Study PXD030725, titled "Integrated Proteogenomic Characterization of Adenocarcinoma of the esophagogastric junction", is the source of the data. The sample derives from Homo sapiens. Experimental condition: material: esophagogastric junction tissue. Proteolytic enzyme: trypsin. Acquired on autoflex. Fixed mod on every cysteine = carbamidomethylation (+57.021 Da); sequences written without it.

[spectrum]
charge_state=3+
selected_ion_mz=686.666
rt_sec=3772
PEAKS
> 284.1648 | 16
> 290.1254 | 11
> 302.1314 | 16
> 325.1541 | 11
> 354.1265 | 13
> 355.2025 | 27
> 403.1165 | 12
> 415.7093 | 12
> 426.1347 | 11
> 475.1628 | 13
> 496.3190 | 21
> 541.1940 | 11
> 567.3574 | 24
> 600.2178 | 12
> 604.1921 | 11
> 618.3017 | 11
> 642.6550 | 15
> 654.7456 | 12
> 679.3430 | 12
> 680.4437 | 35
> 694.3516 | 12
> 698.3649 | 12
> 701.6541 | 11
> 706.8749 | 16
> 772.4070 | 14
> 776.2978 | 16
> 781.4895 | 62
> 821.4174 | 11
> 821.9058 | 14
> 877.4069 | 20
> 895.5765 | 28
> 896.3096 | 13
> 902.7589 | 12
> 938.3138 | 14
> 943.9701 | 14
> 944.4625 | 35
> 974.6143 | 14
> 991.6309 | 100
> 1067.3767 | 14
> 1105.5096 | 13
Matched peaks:
* 355.2025 = y3 +AHK
* 567.3574 = y5 +VL
* 680.4437 = y6 +I
* 781.4895 = y7 +T
* 991.6309 = y9 +PL
* 496.3190 = y9(2+)
* 821.4174 = y14(2+)
* 776.2978 = b7
* 1067.3767 = b9 +CM
* 974.6143 = y9-17
* 475.1628 = internal DETE
Peptide candidates:
- ATDETEECMPLTIVLAHK (90%)
Modifications: only the fixed ones
Molecular formula: C87H144N22O31S2
Theoretical neutral mass: 2056.9809 Da
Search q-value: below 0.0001
Source protein: S-adenosylmethionine synthase isoform type-2 (MAT2A, P31153)
Taxon: Homo sapiens
Precursor neutral mass: 2056.976 Da
Residues the ladder does not order: A1-E4, T5-E7, C8-M9, P10-L11, V14-L15, A16-K18